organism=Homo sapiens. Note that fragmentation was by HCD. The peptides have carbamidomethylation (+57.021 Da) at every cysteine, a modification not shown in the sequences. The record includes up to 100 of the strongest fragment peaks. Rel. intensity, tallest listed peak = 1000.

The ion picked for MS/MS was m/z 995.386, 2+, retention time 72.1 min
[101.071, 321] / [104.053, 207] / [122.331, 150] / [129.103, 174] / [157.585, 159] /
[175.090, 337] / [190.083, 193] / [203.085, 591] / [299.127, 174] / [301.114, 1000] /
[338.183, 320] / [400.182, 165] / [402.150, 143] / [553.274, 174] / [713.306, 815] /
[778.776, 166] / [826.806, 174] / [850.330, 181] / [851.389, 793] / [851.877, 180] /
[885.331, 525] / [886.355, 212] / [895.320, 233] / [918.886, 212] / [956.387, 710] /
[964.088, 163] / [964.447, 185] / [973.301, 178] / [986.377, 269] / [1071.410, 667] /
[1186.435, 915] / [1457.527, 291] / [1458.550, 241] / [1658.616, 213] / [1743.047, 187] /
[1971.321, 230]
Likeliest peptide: MAEGGSGDVDDAGDCSGARY, high, 90%
Modifications: only the fixed ones
Bonds covered: 8 of 19
Order not shown by the fragments: M1-A2, G4-V9, A12-D14, S16-A18, R19-Y20
Peak labels: immonium M = 104.053, a2 = 175.090, b2 = 203.085, y2 = 338.183, y5 = 553.274, y6 = 713.306, y18-H2O++ = 885.331, y9 = 956.387, precursor-H2O++ = 986.377, y10 = 1071.410, y11 = 1186.435, y17 = 1658.616